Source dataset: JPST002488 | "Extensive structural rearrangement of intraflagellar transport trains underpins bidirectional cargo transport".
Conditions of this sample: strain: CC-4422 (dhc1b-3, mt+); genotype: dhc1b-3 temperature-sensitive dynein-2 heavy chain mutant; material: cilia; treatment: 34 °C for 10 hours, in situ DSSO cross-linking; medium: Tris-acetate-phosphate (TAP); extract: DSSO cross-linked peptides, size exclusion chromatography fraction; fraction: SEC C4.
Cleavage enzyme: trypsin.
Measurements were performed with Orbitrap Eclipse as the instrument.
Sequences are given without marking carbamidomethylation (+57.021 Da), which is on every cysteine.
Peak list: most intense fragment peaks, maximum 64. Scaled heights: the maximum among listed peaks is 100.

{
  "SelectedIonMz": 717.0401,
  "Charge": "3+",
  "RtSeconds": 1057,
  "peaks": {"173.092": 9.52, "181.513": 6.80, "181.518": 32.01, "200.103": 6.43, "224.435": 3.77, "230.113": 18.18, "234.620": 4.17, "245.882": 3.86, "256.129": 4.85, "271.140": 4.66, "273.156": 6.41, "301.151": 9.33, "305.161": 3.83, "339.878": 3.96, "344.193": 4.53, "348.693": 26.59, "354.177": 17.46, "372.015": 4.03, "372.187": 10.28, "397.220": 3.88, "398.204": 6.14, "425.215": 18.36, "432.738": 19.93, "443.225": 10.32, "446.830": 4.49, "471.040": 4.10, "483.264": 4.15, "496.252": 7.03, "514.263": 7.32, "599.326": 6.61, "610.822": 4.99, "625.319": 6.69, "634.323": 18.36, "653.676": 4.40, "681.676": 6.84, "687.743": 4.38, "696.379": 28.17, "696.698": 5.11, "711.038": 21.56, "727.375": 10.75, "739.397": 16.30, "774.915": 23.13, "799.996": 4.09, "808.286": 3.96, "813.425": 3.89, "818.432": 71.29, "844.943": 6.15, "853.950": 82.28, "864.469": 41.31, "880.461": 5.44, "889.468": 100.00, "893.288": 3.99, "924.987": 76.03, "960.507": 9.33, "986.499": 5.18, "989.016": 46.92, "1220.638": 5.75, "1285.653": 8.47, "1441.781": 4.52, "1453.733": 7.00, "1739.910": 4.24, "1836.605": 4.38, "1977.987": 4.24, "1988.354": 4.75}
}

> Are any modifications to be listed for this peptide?
Negative.

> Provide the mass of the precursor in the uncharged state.
Neutral mass: 2148.098 Da; formula: (m/z − 1.00728) × 3.

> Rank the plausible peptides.
TAGAAAASATRGPTTPAPPAQQR
P(correct): 0.99

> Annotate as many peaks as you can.
173.092  b2
200.103  internal AQ
230.113  b3
256.129  internal GPT
271.140  internal AGAA
273.156  a4
301.151  b4
344.193  a5
348.693  y6 2+
354.177  b5-H2O
372.187  b5
425.215  b6-H2O
432.738  y8 2+
443.225  b6
483.264  y9 2+
496.252  b7-H2O
514.263  b7
599.326  y5
610.822  y12 2+
634.323  b15-H2O 2+
696.379  y6
711.038  precursor-H2O 3+
727.375  b17 2+
739.397  y14 2+
774.915  y15 2+
818.432  y16 2+
844.943  y17-H2O 2+
853.950  y17 2+
864.469  y8
880.461  y18-H2O 2+
889.468  y18 2+
924.987  y19 2+
960.507  y20 2+
986.499  b12
989.016  y21 2+
1220.638  y12
1285.653  b15
1453.733  b17

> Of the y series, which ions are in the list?
y5, y6, y8, y9, y12, y14, y15, y16, y17, y18, y19, y20 and y21.

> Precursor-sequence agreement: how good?
Calc. m/z 717.0418, error -2.4 ppm.

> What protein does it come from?
non-specific serine/threonine protein kinase (CHLRE_09g412750v5, A0A2K3DFR1), residues 375 to 397.